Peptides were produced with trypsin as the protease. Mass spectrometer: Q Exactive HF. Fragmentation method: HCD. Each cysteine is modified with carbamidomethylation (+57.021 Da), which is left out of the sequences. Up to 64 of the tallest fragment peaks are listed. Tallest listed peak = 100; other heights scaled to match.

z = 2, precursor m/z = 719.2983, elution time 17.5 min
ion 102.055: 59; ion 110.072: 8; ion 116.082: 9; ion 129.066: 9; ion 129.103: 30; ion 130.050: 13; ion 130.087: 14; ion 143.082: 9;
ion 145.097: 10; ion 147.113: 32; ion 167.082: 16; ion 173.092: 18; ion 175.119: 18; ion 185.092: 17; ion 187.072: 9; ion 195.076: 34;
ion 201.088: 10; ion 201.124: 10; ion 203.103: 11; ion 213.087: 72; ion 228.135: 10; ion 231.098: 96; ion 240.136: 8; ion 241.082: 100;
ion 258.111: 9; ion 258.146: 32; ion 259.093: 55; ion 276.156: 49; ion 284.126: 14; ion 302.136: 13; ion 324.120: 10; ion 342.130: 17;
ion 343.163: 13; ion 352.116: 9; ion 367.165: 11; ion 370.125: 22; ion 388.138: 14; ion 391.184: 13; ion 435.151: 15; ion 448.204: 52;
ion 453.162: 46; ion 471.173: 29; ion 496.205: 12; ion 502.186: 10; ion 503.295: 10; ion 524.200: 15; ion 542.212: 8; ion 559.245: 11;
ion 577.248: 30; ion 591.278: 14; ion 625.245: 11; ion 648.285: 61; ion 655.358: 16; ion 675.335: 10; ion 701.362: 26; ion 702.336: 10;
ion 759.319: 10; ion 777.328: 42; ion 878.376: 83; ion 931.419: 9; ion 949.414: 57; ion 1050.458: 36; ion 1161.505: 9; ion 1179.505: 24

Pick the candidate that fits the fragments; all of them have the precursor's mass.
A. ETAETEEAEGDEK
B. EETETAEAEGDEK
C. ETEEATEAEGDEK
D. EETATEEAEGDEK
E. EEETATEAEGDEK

E

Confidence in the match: 99%
Fragment ions: y1 = 147.113 | y2 = 276.156 | y3 = 391.184 | y4 = 448.204 | y5 = 577.248 | y6 = 648.285 | y7 = 777.328 | y8 = 878.376 | y9 = 949.414 | y10 = 1050.458 | y11 = 1179.505 | b2 = 259.093 | b3 = 388.138 | y1-H2O = 129.103 | y1-NH3 = 130.087 | y2-H2O = 258.146 | y7-H2O = 759.319 | b2-H2O = 241.082 | b3-H2O = 370.125 | b4-H2O = 471.173 | b5-H2O = 542.212 | a1 = 102.055 | a2 = 231.098 | internal TA-CO = 145.097 | internal TA = 173.092 | internal EG = 187.072 | internal EA = 201.088 | internal AEG = 258.111 | internal ETA-H2O = 284.126 | internal ETA = 302.136